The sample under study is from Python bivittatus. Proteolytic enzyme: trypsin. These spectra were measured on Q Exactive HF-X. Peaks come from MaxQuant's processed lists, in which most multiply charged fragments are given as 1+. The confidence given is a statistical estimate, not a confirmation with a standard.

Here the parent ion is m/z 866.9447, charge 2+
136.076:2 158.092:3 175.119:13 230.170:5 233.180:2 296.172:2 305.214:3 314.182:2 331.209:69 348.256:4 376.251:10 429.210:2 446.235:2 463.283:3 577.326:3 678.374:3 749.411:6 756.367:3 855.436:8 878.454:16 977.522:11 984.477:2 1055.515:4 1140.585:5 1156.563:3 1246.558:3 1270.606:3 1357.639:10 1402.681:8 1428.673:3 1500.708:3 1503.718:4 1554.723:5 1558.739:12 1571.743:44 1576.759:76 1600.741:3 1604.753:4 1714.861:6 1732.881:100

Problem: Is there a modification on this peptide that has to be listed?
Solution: Yes; a TMTpro tag on the N-terminus.

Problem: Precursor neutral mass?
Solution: 1731.875 Da, found by subtracting 1.00728 from the m/z and multiplying the difference by 2.

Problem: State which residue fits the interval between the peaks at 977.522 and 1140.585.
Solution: Subtraction gives 163.063, which matches the residue mass of tyrosine (Y) (163.063).

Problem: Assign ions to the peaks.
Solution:
* 175.119 = y1
* 331.209 = y3
* 446.235 = y4
* 756.367 = y6
* 855.436 = y7
* 984.477 = y8
* 1055.515 = y9
* 1156.563 = y10
* 1270.606 = y11
* 1357.639 = y12
* 376.251 = b1
* 463.283 = b2
* 577.326 = b3
* 678.374 = b4
* 749.411 = b5
* 878.454 = b6
* 977.522 = b7
* 1140.585 = b8
* 1402.681 = b10
* 158.092 = y1-17
* 314.182 = y3-17
* 429.210 = y4-17
* 348.256 = a1
* 1732.881 = p
* 136.076 = imm Y
* 305.214 = tag ion

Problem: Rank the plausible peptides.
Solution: {"(+304.21)-ASNTAEVYFDGVR": 0.99}

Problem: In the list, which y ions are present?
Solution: y1, y3, y4, y6, y7, y8, y9, y10, y11 and y12.